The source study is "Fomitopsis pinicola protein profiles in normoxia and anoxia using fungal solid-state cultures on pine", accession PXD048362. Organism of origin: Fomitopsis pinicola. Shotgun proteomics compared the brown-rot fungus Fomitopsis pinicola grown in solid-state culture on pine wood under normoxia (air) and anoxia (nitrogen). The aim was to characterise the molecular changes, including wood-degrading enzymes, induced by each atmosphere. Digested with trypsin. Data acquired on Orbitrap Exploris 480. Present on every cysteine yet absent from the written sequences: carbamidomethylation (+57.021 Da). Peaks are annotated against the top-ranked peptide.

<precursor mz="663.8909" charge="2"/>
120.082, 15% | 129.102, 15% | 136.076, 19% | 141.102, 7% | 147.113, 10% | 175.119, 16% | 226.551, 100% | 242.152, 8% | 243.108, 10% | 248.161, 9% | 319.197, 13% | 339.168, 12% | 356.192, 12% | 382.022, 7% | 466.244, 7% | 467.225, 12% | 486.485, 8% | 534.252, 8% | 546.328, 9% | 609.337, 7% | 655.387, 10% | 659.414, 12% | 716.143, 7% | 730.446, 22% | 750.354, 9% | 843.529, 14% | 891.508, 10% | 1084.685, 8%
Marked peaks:
147.11 y1
248.16 y2
319.20 y3
546.33 y5
659.41 y6
730.45 y7
843.53 y8
1084.69 y10
243.11 b2
356.19 b3
129.10 y1-H2O
339.17 b3-NH3
466.24 b4-H2O
467.23 b4-NH3
891.51 b8-H2O
655.39 p-NH3²⁺
242.15 int(LQ)
First choice: QNLQIAIQVATK (0.99)
PTMs: none
Formula: C58H103N17O18
Precursor mass error: +0.4 ppm
Intensity explained: 48%
Cleavages seen: 9 of 11
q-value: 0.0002
Protein: Clathrin heavy chain (FOMPIDRAFT_98027, S8FRR9)
Protein positions: 683-694